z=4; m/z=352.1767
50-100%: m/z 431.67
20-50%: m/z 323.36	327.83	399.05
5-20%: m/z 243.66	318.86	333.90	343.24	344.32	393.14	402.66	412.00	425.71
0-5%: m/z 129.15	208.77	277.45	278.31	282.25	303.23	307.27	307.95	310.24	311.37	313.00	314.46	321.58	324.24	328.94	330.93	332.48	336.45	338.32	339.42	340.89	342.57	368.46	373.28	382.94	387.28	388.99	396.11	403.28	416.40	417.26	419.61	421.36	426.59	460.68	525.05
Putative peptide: IKEDSS[+79.9663]LHLQR 65% or IKEDS[+79.9663]SLHLQR 30%
The site of the modification is ambiguous.
Explained peaks (top candidate): parent-H3PO4^4+ 327.83 | y_5^2+ 333.90 | a_3 343.24 | y_3 416.40 | y_6^2+ 417.26 | y_10-H2O^3+ 425.71 | y_10^3+ 431.67 | y_7^2+ 460.68

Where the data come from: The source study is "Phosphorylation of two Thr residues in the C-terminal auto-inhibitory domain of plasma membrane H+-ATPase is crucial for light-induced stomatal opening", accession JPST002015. Source organism: Arabidopsis thaliana. Experimental condition: material: guard cell protoplasts; extract: phosphopeptides (HAMMOC enrichment). Enzyme used for proteolysis: trypsin. Run on LTQ Orbitrap. MS2 resolution: low (0.5 m/z tolerance).